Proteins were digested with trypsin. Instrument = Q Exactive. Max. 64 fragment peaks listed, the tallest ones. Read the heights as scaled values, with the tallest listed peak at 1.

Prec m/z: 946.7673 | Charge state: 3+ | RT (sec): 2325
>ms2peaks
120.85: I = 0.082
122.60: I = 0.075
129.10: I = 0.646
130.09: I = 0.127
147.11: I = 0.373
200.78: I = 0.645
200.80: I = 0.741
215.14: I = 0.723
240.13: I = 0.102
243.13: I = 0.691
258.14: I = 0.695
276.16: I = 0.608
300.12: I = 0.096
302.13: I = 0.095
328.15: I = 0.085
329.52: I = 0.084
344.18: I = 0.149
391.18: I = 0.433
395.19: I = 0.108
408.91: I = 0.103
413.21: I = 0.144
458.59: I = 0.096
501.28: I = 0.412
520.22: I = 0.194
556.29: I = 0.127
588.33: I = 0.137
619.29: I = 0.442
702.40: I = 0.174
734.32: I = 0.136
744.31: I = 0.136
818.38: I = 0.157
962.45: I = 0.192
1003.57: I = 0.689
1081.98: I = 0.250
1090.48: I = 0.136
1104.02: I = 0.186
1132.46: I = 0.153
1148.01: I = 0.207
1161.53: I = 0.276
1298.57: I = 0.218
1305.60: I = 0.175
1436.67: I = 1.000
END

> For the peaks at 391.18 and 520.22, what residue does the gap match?
The distance between the peaks is 129.04, which fits the residue mass of glutamate (E), 129.04.

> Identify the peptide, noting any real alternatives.
IETSIDQQKEDDFRDGNIDVEDEK (0.99)

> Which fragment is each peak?
ion	m/z
y12	1436.67
a2	215.14
y2-18	258.14
b2	243.13
y1-18	129.10
y2	276.16
y5	619.29
y3	391.18
y1	147.11
y18-17(2+)	1081.98
y22(2+)	1298.57
y19(2+)	1148.01
y4	520.22
y16(2+)	962.45
b3	344.18
b4-18	413.21
y18(2+)	1090.48
y6	734.32
y1-17	130.09

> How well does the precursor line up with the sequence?
theoretical_mz=946.7686; error=-1.4 ppm.

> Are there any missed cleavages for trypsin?
Yes; the enzyme missed 2, after K9 and R14.

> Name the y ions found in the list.
y1, y2, y3, y4, y5, y6, y12, y16, y18, y19 and y22.

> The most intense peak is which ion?
m/z 1436.67 corresponds to y12, i.e. the last 12 residues (FRDGNIDVEDEK), charge 1+.